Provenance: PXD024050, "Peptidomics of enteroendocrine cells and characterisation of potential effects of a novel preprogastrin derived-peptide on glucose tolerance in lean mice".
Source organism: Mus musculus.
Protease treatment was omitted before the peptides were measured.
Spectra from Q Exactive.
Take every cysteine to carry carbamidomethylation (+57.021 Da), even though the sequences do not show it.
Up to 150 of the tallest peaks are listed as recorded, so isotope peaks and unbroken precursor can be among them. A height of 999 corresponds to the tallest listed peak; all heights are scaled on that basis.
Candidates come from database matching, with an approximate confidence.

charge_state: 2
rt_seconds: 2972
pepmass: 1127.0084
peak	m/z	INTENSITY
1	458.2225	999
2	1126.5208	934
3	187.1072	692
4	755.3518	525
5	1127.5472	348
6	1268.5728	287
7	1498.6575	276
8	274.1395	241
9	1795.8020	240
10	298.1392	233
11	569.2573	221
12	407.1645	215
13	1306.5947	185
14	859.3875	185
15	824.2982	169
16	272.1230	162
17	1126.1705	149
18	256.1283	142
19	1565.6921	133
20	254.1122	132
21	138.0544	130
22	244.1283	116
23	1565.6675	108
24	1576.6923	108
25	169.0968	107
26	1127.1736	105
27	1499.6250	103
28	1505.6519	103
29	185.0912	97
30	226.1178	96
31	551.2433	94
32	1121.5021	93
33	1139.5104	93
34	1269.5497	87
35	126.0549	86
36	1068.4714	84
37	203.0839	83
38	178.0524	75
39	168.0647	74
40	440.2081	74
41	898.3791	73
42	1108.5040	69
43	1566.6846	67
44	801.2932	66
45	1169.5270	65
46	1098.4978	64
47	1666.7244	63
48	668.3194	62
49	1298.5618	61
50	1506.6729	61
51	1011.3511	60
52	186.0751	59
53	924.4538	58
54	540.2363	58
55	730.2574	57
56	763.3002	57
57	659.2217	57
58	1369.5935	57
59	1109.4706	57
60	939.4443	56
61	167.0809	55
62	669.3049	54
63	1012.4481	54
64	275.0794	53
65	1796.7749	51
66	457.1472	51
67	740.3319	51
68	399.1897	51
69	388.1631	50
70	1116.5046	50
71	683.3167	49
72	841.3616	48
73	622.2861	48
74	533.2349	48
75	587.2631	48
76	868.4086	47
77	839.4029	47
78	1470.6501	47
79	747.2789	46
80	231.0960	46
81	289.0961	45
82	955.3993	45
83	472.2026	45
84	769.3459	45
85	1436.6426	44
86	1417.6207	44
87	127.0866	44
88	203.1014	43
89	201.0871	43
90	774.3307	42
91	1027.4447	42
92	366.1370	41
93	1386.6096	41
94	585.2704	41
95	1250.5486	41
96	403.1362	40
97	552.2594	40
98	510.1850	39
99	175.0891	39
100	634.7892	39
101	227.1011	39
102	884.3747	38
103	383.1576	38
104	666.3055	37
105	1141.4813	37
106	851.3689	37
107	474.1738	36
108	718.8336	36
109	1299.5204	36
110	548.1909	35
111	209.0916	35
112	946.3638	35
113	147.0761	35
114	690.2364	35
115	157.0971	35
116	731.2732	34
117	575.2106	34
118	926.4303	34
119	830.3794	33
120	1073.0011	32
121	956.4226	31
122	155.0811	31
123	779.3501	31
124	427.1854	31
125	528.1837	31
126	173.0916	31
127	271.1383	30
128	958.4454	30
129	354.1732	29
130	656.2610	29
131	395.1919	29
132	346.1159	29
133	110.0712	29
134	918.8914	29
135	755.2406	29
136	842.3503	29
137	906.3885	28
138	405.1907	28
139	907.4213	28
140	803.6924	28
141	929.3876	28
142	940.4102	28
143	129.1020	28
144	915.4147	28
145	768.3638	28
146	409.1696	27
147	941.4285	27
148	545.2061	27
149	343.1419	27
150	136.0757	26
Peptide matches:
1. TEPGAGAADKEAAEAEPAEPSSPA, 90%
Molecular formula: C93H145N25O40 | Monoisotopic mass: 2252.0081 Da | Mass error: -2.6 ppm | Protein: Myristoylated alanine-rich C-kinase substrate (Marcks, P26645) | Neutral mass: 2252.002 Da
Peak labels: 169.0968 = y(2)-H2O, 187.1072 = y(2), 203.1014 = a(2), 226.1178 = PGA internal, 231.0960 = b(2), 254.1122 = EAA-H2O internal, 256.1283 = y(3)-H2O, 271.1383 = AGAA internal, 272.1230 = EAA internal, 274.1395 = y(3), 298.1392 = AEP internal, 354.1732 = PGAGA internal, 395.1919 = PAEP internal, 440.2081 = y(5)-H2O, 458.2225 = y(5), 569.2573 = y(6)-H2O, 585.2704 = b(13)^2+, 587.2631 = y(6), 755.3518 = y(8), 1098.4978 = b(12), 1169.5270 = b(13), 1298.5618 = b(14), 1369.5935 = b(15), 1498.6575 = b(16), 1666.7244 = b(18), 1795.8020 = b(19)